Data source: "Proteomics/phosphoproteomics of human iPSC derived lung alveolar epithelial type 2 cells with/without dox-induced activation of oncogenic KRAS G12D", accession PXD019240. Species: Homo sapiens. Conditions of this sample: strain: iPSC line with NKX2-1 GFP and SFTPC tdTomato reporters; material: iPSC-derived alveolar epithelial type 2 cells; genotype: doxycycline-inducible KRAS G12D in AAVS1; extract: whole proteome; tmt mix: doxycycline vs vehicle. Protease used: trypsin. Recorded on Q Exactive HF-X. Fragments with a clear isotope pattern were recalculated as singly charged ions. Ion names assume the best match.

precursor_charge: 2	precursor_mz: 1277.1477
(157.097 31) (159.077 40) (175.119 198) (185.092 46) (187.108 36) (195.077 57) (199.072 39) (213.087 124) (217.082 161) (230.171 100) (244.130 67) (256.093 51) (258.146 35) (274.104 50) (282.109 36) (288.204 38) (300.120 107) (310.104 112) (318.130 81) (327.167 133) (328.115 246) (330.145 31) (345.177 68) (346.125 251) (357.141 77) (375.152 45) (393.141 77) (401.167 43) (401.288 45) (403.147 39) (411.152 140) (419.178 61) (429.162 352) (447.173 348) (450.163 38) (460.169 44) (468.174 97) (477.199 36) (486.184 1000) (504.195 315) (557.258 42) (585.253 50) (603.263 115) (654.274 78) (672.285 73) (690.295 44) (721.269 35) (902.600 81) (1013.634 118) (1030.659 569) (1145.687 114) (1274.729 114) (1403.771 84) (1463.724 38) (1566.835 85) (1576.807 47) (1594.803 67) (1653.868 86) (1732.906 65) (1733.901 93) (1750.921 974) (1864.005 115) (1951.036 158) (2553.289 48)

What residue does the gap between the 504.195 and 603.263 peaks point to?
The interval measures 99.068 and matches valine (V), residue mass 99.068.

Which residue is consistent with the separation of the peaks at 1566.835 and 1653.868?
The difference is 87.033, which corresponds to serine (S), residue mass 87.032.

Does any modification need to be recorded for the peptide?
Yes, specifically acetylation on the N-terminus and a TMT 6/10/11-plex tag on K18.

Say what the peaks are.
157.10 (int. GV); 159.08 (int. TG); 175.12 (y1); 185.09 (int. PS); 187.11 (int. VS); 199.07 (int. TD-H2O); 213.09 (b2-H2O); 217.08 (int. TD); 230.17 (intact tag); 244.13 (int. GVS); 256.09 (int. DTG-H2O); 258.15 (int. TGV); 274.10 (int. DTG); 288.20 (y2); 318.13 (a3); 328.12 (b3-H2O); 345.18 (int. TGVS); 346.13 (b3); 375.15 (int. TDTG); 401.29 (y3); 419.18 (a4); 429.16 (b4-H2O); 447.17 (b4); 477.20 (int. PSYE); 486.18 (b5-H2O); 504.20 (b5); 585.25 (b6-H2O); 603.26 (b6); 672.29 (b7-H2O); 690.30 (b7); 721.27 (int. PSYEED); 902.60 (y6); 1013.63 (y7-NH3); 1030.66 (y7); 1145.69 (y8); 1274.73 (y9); 1403.77 (y10); 1566.84 (y11); 1653.87 (y12); 1732.91 (y13-H2O); 1733.90 (y13-NH3); 1750.92 (y13); 1864.01 (y14); 1951.04 (y15); 2553.29 (parent)

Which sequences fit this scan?
[+42.0106]-STDTGVSLPSYEEDQGSK[+229.1629]LIR
Match confidence: 99%

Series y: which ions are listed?
y1, y2, y3, y6, y7, y8, y9, y10, y11, y12, y13, y14 and y15.

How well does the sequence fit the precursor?
A theoretical m/z of 1277.1477 puts the error at 0.0 ppm.